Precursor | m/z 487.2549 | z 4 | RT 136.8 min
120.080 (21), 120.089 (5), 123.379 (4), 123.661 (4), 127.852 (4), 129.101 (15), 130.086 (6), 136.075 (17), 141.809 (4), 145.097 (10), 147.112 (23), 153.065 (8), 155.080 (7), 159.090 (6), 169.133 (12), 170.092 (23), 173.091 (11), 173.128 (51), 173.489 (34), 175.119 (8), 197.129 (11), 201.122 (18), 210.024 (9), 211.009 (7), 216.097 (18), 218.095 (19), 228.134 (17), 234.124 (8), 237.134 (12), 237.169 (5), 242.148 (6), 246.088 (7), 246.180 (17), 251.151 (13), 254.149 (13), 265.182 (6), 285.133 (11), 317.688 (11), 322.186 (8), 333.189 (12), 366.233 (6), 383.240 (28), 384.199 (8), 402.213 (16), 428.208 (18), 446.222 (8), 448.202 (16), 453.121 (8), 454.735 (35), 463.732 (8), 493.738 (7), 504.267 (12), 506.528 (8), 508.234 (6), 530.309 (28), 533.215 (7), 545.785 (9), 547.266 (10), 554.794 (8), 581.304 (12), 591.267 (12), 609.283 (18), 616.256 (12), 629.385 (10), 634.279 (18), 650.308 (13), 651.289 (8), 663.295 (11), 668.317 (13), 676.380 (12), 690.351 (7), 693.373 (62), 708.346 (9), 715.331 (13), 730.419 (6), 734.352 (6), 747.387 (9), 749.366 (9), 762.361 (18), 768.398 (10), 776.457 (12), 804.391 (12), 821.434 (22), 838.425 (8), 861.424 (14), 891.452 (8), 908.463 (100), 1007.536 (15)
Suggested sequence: NMLHATVATVSQYFHVK (0.99)
Formula: C88H136N24O24S | Calculated mass: 1944.9880 Da | Error: +1.3 ppm | Intensity explained: 58% | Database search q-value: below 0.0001 | Species: Mus musculus | Neutral mass: 1944.990 Da | Order not shown by the fragments: N1-M2, L3-T6
Assignments: 120.080 [Imm-F] | 129.101 [y1-H2O] | 130.086 [y1-NH3] | 136.075 [Imm-Y] | 145.097 [internal AT-CO] | 147.112 [y1] | 155.080 [internal AT-H2O] | 173.091 [internal AT] | 173.128 [internal TV-CO] | 201.122 [internal TV] | 216.097 [internal SQ] | 218.095 [a2] | 237.134 [internal HV] | 246.088 [b2] | 246.180 [y2] | 251.151 [internal LH] | 285.133 [internal FH] | 322.186 [internal LHA] | 383.240 [y3] | 384.199 [b7²⁺] | 446.222 [y7-NH3²⁺] | 454.735 [y7²⁺] | 504.267 [y8²⁺] | 530.309 [y4] | 545.785 [y9-H2O²⁺] | 547.266 [internal YFHV] | 554.794 [y9²⁺] | 581.304 [y10-H2O²⁺] | 650.308 [b6-H2O] | 651.289 [b6-NH3] | 668.317 [b6] | 693.373 [y5] | 749.366 [b7-H2O] | 804.391 [y6-NH3] | 821.434 [y6] | 838.425 [b8] | 891.452 [y7-NH3] | 908.463 [y7] | 1007.536 [y8]

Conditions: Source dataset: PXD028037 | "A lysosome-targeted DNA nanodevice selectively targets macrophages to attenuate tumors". Taxon: Mus musculus. The study asks why tumor-associated macrophages cross-present antigens poorly, linking this to hyperactive lysosomal cysteine protease activity, and tests a lysosome-targeted DNA nanodevice (E64-DNA) that inhibits these proteases in mouse tumor models. Proteomics compared whole-cell lysates of M1 and M2 bone marrow-derived macrophages and sorted M1-like and M2-like tumor-associated macrophages. Cells lysed in 4% sodium deoxycholate, reduced with DTT, alkylated with iodoacetamide, trypsin digested overnight, SDC removed by TFA precipitation, desalted on Oasis HLB µElution plate; LC-MS/MS on Orbitrap Fusion Lumos. The proteins had been digested by trypsin. Spectra were acquired by HCD fragmentation; the instrument was Orbitrap Fusion Lumos.